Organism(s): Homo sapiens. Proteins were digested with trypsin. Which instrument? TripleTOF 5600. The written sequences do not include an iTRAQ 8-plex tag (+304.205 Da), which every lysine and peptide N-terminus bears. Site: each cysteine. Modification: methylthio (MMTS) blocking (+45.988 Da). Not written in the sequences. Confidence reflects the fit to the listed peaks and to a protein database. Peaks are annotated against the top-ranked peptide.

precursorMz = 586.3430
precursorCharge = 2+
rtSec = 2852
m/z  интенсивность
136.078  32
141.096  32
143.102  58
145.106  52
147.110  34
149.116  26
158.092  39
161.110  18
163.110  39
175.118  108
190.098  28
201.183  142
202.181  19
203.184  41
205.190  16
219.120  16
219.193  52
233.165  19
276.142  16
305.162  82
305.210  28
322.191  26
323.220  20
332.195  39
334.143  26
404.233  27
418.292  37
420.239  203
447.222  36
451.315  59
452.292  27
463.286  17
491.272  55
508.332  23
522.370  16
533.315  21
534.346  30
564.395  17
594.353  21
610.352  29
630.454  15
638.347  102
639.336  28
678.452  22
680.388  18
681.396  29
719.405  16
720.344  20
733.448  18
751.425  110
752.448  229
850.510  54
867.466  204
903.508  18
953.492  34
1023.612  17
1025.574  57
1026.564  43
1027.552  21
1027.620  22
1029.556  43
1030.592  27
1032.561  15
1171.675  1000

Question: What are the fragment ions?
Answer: prec 1171.675; y6 752.448; b1 420.239; b4 751.425; y1 175.118; b3 638.347; y2-17 305.162; b2 491.272; b5 850.510; int. AFL 332.195; y1-17 158.092; y4 534.346; y5 681.396; a3 610.352; y3-17 404.233; y2 322.191; a2 463.286

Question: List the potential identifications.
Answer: DAFLVFR [0.99]

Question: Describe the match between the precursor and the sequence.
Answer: The m/z should be 586.3425 in theory, so the error is +0.9 ppm.

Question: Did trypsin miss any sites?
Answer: None present.

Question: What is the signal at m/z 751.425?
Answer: The ion at m/z 751.425 is b4, corresponding to the first 4 residues (DAFL), charge 1+.